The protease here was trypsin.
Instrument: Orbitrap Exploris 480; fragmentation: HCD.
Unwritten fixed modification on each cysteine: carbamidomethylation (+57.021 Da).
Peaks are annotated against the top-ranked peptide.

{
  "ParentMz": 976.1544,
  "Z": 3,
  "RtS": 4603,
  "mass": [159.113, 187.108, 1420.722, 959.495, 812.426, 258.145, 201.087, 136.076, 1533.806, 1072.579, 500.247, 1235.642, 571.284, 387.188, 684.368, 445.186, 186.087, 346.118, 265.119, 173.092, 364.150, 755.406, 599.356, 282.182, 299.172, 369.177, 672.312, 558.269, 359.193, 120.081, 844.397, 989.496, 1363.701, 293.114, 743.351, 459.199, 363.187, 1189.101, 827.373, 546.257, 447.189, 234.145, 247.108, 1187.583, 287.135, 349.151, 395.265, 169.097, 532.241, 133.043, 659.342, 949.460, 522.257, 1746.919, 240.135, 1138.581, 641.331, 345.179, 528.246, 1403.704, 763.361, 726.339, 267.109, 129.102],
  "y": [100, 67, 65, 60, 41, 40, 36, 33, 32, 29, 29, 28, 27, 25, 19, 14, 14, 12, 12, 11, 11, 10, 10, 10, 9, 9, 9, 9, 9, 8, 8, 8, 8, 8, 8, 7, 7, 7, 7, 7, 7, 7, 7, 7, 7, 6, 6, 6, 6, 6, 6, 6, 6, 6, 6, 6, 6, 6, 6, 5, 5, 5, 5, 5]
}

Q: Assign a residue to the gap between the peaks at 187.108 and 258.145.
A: The observed gap, 71.037, agrees with the residue mass of alanine (A), 71.037.

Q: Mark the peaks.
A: a2 (159.11) | b2 (187.11) | y13 (1420.72) | y9 (959.50) | y8 (812.43) | b3 (258.15) | int. AE (201.09) | imm(Y) (136.08) | y14 (1533.81) | y10 (1072.58) | y4 (500.25) | y11 (1235.64) | y5 (571.28) | b4 (387.19) | y6 (684.37) | int. CANV (445.19) | int. AN (186.09) | int. CAN (346.12) | int. YT (265.12) | y3-H2O²⁺ (173.09) | int. AEY (364.15) | y7 (755.41) | int. ANL (299.17) | b4-H2O (369.18) | a4 (359.19) | imm(F) (120.08) | y18²⁺ (989.50) | y12 (1363.70) | int. EY (293.11) | int. ANLC (459.20) | y3 (363.19) | y22²⁺ (1189.10) | y2 (234.15) | int. YT-H2O (247.11) | int. TAN (287.14) | int. GQY (349.15) | b2-H2O (169.10) | b5-H2O (532.24) | imm(C(cam)) (133.04) | b9 (949.46) | y16 (1746.92) | b3-H2O (240.14) | y21²⁺ (1138.58) | y3-H2O (345.18) | y13-NH3 (1403.70) | int. HE (267.11) | y1-H2O (129.10)

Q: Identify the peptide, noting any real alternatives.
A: {"SVAEYTANLCANVIGQYIFGALAHESK": "99%"}

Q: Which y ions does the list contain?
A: y2, y3, y4, y5, y6, y7, y8, y9, y10, y11, y12, y13, y14, y16, y18, y21 and y22.